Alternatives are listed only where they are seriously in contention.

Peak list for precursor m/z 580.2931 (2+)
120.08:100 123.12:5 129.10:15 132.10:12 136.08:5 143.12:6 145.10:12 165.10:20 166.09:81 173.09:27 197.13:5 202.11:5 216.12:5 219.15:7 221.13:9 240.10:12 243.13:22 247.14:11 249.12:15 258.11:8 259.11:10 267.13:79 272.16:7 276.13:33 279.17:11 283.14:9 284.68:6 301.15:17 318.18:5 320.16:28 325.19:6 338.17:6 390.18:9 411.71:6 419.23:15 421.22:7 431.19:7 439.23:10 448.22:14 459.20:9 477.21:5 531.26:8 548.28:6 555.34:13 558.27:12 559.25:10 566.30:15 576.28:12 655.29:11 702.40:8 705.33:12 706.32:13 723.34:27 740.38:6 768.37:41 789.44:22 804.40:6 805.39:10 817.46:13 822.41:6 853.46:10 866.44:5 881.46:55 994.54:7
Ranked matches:
1. FQNSVFVATF, 0.95
Elemental formula: C56H78N12O15
Monoisotopic mass: 1158.5710 Da
Mass error: +0.6 ppm
Backbone bonds with an ion: 8 of 9
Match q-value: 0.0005
Organism: Homo sapiens
Precursor neutral mass: 1158.572 Da
Ions assigned:
- 120.08: imm. F
- 166.09: y1
- 267.13: y2
- 276.13: b2
- 320.16: y3-H2O
- 173.09: int. AT
- 723.34: b6
- 301.15: int. NSV
- 249.12: y2-H2O
- 566.30: y5-H2O
- 419.23: y4-H2O
- 448.22: int. NSVF
- 706.32: b6-NH3
- 705.33: b6-H2O
- 576.28: b5
- 558.27: b5-H2O
- 145.10: int. AT-CO
- 247.14: int. VF
- 805.39: b7-NH3
- 259.11: b2-NH3
- 559.25: b5-NH3
- 283.14: int. NSV-H2O
- 390.18: b3
- 459.20: b4-H2O
- 219.15: int. VF-CO
- 272.16: int. VAT
- 338.17: y3
- 548.28: a5
- 822.41: b7
- 804.40: b7-H2O
- 318.18: int. FVA
- 477.21: b4
- 866.44: y8-H2O

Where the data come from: Sample origin: Homo sapiens. Experimental condition: extract: HLA-I bound peptides (immunoprecipitation). Data were acquired on peptides that had not been treated with a protease. MS/MS on Orbitrap Fusion Lumos, fragmentation by HCD.